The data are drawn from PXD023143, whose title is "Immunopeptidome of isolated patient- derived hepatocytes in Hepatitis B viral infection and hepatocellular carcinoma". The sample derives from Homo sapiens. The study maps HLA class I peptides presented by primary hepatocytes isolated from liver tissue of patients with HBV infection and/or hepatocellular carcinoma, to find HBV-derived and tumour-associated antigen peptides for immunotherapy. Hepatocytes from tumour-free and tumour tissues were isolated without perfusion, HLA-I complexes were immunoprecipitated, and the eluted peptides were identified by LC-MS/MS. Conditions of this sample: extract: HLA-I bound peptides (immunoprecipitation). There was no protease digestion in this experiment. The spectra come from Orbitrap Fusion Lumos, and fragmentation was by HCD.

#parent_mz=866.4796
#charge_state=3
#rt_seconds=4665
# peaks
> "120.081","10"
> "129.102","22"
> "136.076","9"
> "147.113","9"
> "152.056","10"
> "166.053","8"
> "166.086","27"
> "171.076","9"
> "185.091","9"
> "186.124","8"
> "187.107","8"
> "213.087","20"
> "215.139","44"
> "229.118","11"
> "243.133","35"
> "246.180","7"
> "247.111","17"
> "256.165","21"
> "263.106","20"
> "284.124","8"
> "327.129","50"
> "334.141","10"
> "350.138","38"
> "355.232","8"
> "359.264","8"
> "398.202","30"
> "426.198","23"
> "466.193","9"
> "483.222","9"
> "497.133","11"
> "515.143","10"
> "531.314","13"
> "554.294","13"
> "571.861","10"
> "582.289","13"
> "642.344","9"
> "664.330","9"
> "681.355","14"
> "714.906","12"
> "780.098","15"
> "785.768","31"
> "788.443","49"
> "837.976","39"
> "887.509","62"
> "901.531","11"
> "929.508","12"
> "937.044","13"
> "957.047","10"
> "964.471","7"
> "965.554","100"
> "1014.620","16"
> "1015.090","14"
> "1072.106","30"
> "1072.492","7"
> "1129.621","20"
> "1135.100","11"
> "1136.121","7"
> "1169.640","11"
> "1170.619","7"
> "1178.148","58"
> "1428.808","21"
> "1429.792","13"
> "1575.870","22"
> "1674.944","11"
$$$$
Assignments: 120.081 = immonium F; 129.102 = y1-H2O; 147.113 = y1; 185.091 = int(PD-CO); 213.087 = int(PD); 215.139 = a2; 229.118 = int(DI); 243.133 = b2; 246.180 = y2; 256.165 = int(VGV); 327.129 = int(PDN); 355.232 = int(VGVV); 359.264 = y3; 426.198 = int(PDNV); 483.222 = int(PDNVG); 531.314 = y5; 571.861 = y10^2; 582.289 = int(PDNVGV); 642.344 = y6-H2O; 714.906 = y13^2; 785.768 = y22^3; 788.443 = y7; 837.976 = y15^2; 887.509 = y16^2; 901.531 = y8; 937.044 = y17^2; 957.047 = y18-NH3^2; 965.554 = y18^2; 1014.620 = y9; 1015.090 = y19^2; 1072.106 = y20^2; 1129.621 = y21^2; 1178.148 = y22^2; 1428.808 = y13; 1575.870 = y14; 1674.944 = y15
Likeliest peptide: LEPDNVGVVVFGNDKLIKEGDIVK (99%)
Mods: none | Calculated monoisotopic mass: 2596.4112 Da | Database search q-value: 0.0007 | Protein's organism: Homo sapiens | Order not fixed by the main ion series: L1-E2, G12-D14, K18-E19, G20-D21